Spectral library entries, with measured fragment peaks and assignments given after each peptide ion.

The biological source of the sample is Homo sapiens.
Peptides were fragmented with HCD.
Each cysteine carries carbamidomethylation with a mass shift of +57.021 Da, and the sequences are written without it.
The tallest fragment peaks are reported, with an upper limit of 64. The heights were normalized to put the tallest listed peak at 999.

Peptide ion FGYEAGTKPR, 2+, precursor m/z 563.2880
110.072 56
111.653 22
115.087 24
118.415 23
119.049 37
120.081 378 imm. F
127.087 46
129.102 325
129.110 37
130.086 92
136.066 39
136.076 999 imm. Y
147.113 80
152.381 29
155.081 71
158.092 39 y1-NH3
173.129 51
175.119 227 y1
177.102 44 a2
193.097 76 int. GY-CO
199.109 34
201.125 45
205.097 48 b2
209.091 37
215.139 33
221.090 41 int. GY
226.118 37
227.103 38
233.127 43
238.615 31
262.142 45
265.119 87 int. YE-CO
272.172 98 y2
286.146 38
293.115 82 int. YE
315.188 64 y6(2+)
368.162 43 b3
370.710 70 y7-H2O(2+)
379.710 47 y7(2+)
461.242 180 y8(2+)
464.952 45
480.746 40 y9-H2O(2+)
489.753 198 y9(2+)
501.311 59 y4
503.304 41
554.286 73 parent-H2O(2+)
558.339 405 y5
612.762 42
629.371 732 y6
675.347 48
758.417 489 y7
781.368 62
790.373 220
921.476 64 y8
978.503 174 y9
1092.105 45
Conf.: confident, 99%

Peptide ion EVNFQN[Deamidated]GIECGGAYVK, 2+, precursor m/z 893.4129
101.071 170 imm. Q
102.055 134 a1
110.072 149
120.081 648 imm. F
129.102 247 y1-H2O
130.086 184 y1-NH3
136.076 457 imm. Y
138.055 77
147.113 382 y1
165.102 94
175.119 149
183.113 632
201.123 742 a2
211.108 518 b2-H2O
214.119 116 int. VN
217.098 150
229.118 369 b2
234.124 561 int. NF-CO
235.145 72
245.093 158
246.181 218 y2
262.119 313 int. NF
276.134 157 int. FQ
279.145 65
325.151 999 b3-H2O
343.161 542 b3
346.117 148 int. CGGA
369.177 186
373.150 96
390.176 149 int. NFQ
397.171 103
409.246 217 y3
427.195 67
444.224 141
457.151 123
462.237 94 a4
472.221 180 b4-H2O
475.161 80
480.282 91 y4
490.229 131 b4
509.178 110
526.212 115
537.303 128 y5
594.327 302 y6
639.792 81 y12-H2O(2+)
737.312 67
742.276 65
754.356 451 y7
760.292 113
807.335 79
829.437 87
865.380 145 y8-H2O
871.333 83
883.399 455 y8
895.435 393
923.344 82
996.482 138 y9
1053.504 498 y10
1150.518 101 y11-H2O
1168.531 852 y11
1278.574 115 y12-H2O
1279.564 333 y12-NH3
1296.584 144 y12
1444.635 70
Conf.: confident, 99%

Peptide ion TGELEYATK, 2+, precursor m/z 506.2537
110.072 39
119.049 70
120.081 61
129.066 49
129.103 207 y1-H2O
130.087 61 y1-NH3
131.082 299 a2
136.076 999 imm. Y
141.117 30
147.113 189 y1
159.077 698 b2
159.090 58
171.150 32
175.120 61
183.113 35
187.072 79 int. GE
197.129 56
201.123 43
211.108 30
213.087 53
215.138 38 int. EL-CO
225.124 52 int. EL-H2O
228.135 250
230.150 47 y2-H2O
233.129 36
239.115 60
240.099 83
242.150 43
243.134 81 int. EL
248.161 220 y2
257.127 31
260.125 34 a3
270.109 127 b3-H2O
273.135 63
288.119 452 b3
300.155 55 int. GEL
312.178 40
319.198 244 y3
341.218 57
357.246 31
376.103 36
376.152 72
401.205 56 b4
458.671 36
469.277 75
475.222 66
482.259 353 y4
483.270 60
539.214 48
573.012 41
593.292 80 y5-H2O
598.394 230
610.288 76
611.305 477 y5
638.287 159
658.419 45
695.452 237
724.390 773 y6
726.410 48
792.497 298
835.422 84 y7-H2O
850.371 132
853.431 338 y7
910.450 309 y8
Conf.: confident, 99%

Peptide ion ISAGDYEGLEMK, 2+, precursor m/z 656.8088
118.915 28
120.081 66
129.103 60 y1-H2O
131.081 65
136.076 194 imm. Y
143.119 30
147.113 103 y1
150.392 39
173.129 414 a2
174.780 43
183.113 292 b2-H2O
201.087 73
201.124 368 b2
237.572 48
244.093 77 int. AGD
251.103 47
254.150 113 b3-H2O
254.934 44
269.898 45
278.153 229 y2
338.595 54
350.636 46
355.070 88
389.187 169 y3-H2O
407.196 71 y3
577.301 479 y5
593.099 62
673.936 58
688.336 64 y6-H2O
706.341 251 y6
869.402 347 y7
984.435 207 y8
1041.459 465 y9
1112.504 624 y10
1199.525 999 y11
1205.612 64
Conf.: confident, 99%

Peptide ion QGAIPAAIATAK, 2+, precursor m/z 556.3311
110.072 105
120.082 169
129.103 254 y1-H2O
130.087 131 y1-NH3
136.076 87
141.103 121 int. PA-CO
147.114 170 y1
157.135 94
158.094 63 a2
168.078 203 b2-H2O
169.062 89 b2-NH3
169.098 167 int. PA
171.150 405
175.120 149
183.114 134
186.088 223 b2
197.130 74
199.145 307
201.125 853 y2-NH3
215.104 162
215.140 136
218.151 99 y2
229.119 696
239.115 323 b3-H2O
240.099 259 b3-NH3
240.136 208 int. PAA
243.135 308
257.126 512 b3
282.182 65 int. AIP
310.177 73
311.175 90
314.173 838
319.200 138 y3
324.205 312
325.189 194
325.224 93
328.188 211
340.154 60
342.210 91
352.200 274 b4-H2O
353.223 110 int. AIPA
358.163 663
371.728 175 y8(2+)
390.238 154 y4
394.210 92
396.262 73
398.195 96
399.264 121
412.219 70
424.260 115 int. PAAIA
429.238 90
457.232 202
503.322 91 y5
507.296 141
547.329 121 parent-H2O(2+)
574.359 205 y6
578.333 130
591.328 174 b7-H2O
645.399 134 y7
659.380 67
704.419 61 b8-H2O
724.446 70 y8-H2O
742.450 999 y8
855.527 64 y9
Conf.: confident, 99%

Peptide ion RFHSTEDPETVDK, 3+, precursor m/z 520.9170
101.072 175
102.056 153 imm. E
110.072 427 imm. H
116.071 78
119.082 269
126.055 130
127.087 77
129.103 490 y1-H2O
130.086 369 y1-NH3
136.076 623
147.113 563 y1
155.082 169
171.077 143
173.129 137
175.119 161
199.108 134 int. PE-CO
207.124 358
210.920 291
213.124 157
221.122 387 b3(2+)
226.119 220
227.103 274 int. PE
244.130 182 y2-H2O
250.641 124
255.633 252 b4-H2O(2+)
262.140 350 y2
264.638 179 b4(2+)
278.114 80
292.129 223
292.160 140
295.140 152
304.178 193 b2
306.157 242 b5-H2O(2+)
309.157 164
310.140 156 int. PET-H2O
310.177 179
328.152 152 int. PET
340.622 77
344.680 316 y6(2+)
361.207 111 y3
370.678 77 b6-H2O(2+)
379.683 168 b6(2+)
396.137 190
413.242 77 a3
419.186 77
428.190 249 b7-H2O(2+)
437.196 699 b7(2+)
441.237 574 b3
462.256 313 y4
491.252 139
498.680 415
508.910 126
528.271 107 b4
542.244 184 int. PETVD
591.296 130 y5
601.292 156
614.291 76
688.351 999 y6
758.357 125 b6
778.421 203
803.377 151 y7
873.385 640 b7
926.369 449
932.418 157 y8
Conf.: confident, 99%